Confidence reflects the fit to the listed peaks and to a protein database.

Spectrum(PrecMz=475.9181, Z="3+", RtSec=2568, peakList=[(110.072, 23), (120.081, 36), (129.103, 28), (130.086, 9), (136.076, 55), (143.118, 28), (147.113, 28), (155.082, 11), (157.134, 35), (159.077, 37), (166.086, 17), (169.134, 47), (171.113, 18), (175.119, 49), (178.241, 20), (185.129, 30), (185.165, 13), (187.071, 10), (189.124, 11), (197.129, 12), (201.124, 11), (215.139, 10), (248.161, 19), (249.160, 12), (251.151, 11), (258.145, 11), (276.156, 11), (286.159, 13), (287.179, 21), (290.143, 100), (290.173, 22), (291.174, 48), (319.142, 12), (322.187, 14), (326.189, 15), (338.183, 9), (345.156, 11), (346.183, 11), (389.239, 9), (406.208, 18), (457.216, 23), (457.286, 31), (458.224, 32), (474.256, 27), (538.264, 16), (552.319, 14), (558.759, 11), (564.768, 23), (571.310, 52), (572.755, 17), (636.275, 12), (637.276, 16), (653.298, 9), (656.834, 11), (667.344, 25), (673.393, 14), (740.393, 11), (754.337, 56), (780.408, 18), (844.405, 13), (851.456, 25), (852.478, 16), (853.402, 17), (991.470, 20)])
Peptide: LAIHFGSEPPETK
Confidence: 0.99
PTMs: none | Chemical formula: C65H100N16O20 | Precursor error: +1.7 ppm | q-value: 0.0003 | Neutral mass: 1424.732 Da | Order not shown by the fragments: G6-E8, P10-E11
Ions assigned:
* 110.072 = imm(H)
* 120.081 = imm(F)
* 129.103 = y_1-H2O
* 130.086 = y_1-NH3
* 147.113 = y_1
* 157.134 = a_2
* 185.129 = b_2
* 248.161 = y_2
* 286.159 = y_5++
* 322.187 = AIH internal
* 474.256 = y_4
* 564.768 = y_10++
* 571.310 = y_5
* 656.834 = y_12++
* 844.405 = y_8
* 991.470 = y_9

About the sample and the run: This sample is of Moorella thermoacetica ATCC 39073 origin. Experimental condition: strain: ATCC 39073. Cleavage enzyme: trypsin. How were the spectra acquired? On Orbitrap Fusion Lumos, using HCD.